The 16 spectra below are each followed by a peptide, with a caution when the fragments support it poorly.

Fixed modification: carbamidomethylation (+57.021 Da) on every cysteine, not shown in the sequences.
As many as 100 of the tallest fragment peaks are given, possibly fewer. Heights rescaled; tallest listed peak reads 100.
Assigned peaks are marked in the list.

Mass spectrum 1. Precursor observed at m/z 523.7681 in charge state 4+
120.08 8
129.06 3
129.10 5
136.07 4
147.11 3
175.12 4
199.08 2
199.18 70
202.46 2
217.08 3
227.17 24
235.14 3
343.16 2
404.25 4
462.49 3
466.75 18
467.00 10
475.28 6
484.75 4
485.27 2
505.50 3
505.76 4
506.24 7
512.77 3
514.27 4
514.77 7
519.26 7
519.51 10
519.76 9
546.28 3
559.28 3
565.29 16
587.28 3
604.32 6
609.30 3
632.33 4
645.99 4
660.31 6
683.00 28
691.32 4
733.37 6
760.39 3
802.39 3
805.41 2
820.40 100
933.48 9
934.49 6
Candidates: unassigned

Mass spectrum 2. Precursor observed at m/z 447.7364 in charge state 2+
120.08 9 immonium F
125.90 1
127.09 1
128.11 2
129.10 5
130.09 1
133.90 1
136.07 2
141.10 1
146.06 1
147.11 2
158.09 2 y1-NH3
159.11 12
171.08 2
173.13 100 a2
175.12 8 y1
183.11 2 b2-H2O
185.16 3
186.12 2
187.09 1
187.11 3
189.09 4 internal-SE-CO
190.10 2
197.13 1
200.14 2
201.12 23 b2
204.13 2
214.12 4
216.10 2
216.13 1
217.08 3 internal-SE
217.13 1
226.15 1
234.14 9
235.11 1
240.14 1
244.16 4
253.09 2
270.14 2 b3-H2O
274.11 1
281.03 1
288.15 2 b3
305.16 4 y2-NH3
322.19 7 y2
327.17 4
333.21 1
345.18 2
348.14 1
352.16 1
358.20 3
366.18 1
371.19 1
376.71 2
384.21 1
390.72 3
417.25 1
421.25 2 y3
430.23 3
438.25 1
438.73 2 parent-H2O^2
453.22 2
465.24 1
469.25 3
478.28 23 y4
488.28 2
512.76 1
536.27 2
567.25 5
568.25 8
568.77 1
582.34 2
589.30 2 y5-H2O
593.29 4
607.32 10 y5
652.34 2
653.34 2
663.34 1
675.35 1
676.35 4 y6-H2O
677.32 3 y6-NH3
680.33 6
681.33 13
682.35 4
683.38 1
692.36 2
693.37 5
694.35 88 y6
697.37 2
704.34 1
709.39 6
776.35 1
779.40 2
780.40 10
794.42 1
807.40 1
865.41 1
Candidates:
- SLSEGVFR - probable
Theoretical neutral mass: 893.4607 Da
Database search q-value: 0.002

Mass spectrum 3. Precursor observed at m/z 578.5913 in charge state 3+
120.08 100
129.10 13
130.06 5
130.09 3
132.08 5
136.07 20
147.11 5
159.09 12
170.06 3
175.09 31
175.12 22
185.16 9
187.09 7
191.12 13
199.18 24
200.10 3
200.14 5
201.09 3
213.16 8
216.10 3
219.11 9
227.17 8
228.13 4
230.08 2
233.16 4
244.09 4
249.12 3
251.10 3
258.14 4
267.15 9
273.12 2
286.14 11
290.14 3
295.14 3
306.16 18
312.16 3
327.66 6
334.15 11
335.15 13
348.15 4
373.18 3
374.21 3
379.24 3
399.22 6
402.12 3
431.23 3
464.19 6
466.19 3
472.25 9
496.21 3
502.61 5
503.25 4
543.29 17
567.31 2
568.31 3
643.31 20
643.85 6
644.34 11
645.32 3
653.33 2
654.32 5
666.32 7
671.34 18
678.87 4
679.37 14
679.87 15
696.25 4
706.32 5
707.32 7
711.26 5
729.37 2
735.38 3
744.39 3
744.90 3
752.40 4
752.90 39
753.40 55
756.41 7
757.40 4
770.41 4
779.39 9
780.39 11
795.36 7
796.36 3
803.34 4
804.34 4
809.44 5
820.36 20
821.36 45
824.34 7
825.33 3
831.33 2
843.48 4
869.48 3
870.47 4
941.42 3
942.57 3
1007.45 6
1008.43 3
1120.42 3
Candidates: none found

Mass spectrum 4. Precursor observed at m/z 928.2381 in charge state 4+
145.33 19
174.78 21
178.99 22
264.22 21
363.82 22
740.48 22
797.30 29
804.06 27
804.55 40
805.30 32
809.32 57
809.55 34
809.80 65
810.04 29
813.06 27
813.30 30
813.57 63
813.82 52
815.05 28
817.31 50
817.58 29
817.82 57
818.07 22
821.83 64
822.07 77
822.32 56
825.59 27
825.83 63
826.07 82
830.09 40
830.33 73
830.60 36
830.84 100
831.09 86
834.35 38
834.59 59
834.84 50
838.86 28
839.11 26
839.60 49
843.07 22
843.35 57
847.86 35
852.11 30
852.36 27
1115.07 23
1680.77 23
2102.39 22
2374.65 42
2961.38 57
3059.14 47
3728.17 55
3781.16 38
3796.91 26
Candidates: unknown

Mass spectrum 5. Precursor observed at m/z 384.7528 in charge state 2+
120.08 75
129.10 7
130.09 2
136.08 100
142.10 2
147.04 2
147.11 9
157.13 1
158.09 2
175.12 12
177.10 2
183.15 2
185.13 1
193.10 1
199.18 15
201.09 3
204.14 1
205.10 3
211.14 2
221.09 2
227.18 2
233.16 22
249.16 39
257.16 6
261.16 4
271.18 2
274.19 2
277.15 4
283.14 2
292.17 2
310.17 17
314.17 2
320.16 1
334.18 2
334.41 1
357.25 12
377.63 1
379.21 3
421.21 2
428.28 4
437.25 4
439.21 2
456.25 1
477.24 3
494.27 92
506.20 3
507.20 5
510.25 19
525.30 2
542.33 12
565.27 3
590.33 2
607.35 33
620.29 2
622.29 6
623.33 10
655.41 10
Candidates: none found

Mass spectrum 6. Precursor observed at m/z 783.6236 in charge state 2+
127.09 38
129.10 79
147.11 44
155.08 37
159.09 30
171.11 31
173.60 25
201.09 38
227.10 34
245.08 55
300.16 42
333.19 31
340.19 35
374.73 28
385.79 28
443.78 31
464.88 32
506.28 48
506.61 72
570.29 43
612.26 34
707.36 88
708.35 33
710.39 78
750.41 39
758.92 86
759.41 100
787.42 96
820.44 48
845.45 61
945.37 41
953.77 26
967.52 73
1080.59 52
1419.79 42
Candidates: not identified

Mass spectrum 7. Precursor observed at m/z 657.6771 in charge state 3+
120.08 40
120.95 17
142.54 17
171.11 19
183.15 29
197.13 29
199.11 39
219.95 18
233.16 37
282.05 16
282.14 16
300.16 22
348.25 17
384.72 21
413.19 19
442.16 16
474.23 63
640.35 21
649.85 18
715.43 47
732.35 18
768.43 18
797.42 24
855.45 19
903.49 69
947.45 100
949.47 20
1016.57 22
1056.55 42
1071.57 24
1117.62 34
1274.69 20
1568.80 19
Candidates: no peptide assigned

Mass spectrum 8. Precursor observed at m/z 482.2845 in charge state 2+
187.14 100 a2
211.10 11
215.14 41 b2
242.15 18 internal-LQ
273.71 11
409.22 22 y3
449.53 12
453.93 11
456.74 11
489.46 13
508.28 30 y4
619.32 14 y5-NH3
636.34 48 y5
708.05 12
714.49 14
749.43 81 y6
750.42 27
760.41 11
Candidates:
- TLLQVSFR - probable
Theoretical neutral mass: 962.5549 Da
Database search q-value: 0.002

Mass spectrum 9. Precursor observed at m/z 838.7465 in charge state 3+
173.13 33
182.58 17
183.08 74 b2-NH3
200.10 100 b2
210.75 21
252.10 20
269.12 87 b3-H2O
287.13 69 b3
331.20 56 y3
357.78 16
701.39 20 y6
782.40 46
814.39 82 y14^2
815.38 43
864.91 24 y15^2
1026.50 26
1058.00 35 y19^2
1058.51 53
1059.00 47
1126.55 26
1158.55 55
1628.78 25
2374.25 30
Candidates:
- AQSIGSIETPM(ox)STM(ox)SFLNQKPSK - probable
Theoretical neutral mass: 2513.2142 Da
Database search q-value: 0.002

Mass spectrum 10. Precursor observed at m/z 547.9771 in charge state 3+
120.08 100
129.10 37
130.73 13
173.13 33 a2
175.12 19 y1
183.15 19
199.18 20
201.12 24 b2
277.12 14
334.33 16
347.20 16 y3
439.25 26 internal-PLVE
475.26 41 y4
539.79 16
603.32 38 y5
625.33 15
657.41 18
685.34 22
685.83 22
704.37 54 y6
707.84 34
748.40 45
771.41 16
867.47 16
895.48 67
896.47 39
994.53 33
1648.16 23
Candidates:
- LSVPLVESITQQATR - probable
Theoretical neutral mass: 1640.9097 Da
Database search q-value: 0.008

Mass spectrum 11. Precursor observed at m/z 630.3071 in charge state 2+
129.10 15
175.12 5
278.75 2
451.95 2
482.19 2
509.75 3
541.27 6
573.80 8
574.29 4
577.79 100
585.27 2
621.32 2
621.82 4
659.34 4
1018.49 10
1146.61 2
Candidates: unassigned

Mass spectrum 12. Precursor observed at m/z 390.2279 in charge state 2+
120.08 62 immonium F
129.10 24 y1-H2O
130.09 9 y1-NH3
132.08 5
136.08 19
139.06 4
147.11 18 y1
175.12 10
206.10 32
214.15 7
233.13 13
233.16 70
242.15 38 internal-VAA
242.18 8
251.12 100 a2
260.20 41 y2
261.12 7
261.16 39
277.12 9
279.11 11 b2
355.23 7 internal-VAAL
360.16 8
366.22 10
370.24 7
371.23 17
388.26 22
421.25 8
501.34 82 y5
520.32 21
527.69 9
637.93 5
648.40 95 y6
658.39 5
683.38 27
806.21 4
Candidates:
- MFVAALK - uncertain

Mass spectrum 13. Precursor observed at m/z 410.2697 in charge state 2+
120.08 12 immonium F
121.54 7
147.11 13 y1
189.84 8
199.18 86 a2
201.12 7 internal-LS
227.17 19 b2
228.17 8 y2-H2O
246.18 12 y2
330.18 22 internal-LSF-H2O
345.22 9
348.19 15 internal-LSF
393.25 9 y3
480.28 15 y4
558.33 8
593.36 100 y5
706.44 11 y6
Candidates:
- LILSFVK - uncertain
- IILSFVK - uncertain
I/L variants: identical fragment masses.

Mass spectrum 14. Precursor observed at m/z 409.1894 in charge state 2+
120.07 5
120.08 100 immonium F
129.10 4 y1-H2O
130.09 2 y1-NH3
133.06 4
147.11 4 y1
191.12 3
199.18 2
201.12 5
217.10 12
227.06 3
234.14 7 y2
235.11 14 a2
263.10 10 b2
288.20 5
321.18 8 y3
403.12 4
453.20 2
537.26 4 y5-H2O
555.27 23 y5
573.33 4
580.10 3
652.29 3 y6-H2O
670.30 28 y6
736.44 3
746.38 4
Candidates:
- FDFSSSK - probable
Theoretical neutral mass: 816.3654 Da
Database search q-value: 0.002

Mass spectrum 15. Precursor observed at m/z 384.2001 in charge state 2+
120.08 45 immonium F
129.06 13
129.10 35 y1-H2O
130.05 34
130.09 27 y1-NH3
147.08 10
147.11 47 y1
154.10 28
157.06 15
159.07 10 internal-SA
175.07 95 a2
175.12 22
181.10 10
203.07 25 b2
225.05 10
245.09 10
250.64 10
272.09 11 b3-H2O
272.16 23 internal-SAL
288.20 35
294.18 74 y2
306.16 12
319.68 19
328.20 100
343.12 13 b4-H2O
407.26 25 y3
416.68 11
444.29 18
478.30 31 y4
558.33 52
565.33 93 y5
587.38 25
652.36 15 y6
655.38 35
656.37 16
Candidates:
- DSSALFK - secure
Theoretical neutral mass: 766.3861 Da
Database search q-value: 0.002

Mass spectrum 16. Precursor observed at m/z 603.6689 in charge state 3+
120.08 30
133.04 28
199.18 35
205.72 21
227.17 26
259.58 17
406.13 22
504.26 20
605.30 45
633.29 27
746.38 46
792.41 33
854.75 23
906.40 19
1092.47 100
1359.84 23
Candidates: unassigned

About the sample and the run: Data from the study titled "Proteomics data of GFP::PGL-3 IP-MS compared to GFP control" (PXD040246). The specimen is from Caenorhabditis elegans. Conditions of this sample: material: embryos; treatment: heat stress (26 °C); extract: GFP-Trap immunoprecipitation. Proteolysis was carried out with trypsin. Instrument and fragmentation method: Orbitrap Exploris 480, HCD.